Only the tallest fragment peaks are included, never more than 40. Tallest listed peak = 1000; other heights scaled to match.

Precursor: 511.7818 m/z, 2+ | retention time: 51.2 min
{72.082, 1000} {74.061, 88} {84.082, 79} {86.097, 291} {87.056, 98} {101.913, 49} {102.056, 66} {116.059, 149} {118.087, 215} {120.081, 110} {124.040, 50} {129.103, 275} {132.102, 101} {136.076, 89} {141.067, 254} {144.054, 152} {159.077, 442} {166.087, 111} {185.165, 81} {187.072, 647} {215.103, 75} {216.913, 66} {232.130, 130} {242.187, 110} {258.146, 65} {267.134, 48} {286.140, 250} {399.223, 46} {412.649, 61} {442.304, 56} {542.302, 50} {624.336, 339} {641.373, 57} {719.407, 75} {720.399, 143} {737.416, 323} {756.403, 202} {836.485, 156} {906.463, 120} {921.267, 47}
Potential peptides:
* GEVLKTYNV | 0.99
Mods: none; Monoisotopic mass: 1021.5444 Da; Precursor error: +4.5 ppm; Intensity explained: 71%; Bonds covered: 5 of 8; Protein match: Presenilin-2 (PSEN2, P49810); Position in protein: 189-197; Organism: Homo sapiens
Peak annotations: imm V (72.082), imm T (74.061), imm K-NH3 (84.082), imm L/I (86.097), imm N (87.056), imm E (102.056), y1 (118.087), imm Y (136.076), a2 (159.077), b2 (187.072), y2-NH3 (215.103), y2 (232.130), int LK (242.187), a3 (258.146), b3 (286.140), b4 (399.223), int VLKT (442.304), y5 (624.336), y6-H2O (719.407), y6-NH3 (720.399), y6 (737.416), y7 (836.485)

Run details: In terms of species, the sample is from Homo sapiens. Experimental condition: extract: MHC class I immunoprecipitated peptides. No digest: the peptides were measured without adding a protease. Data acquired on orbitrap.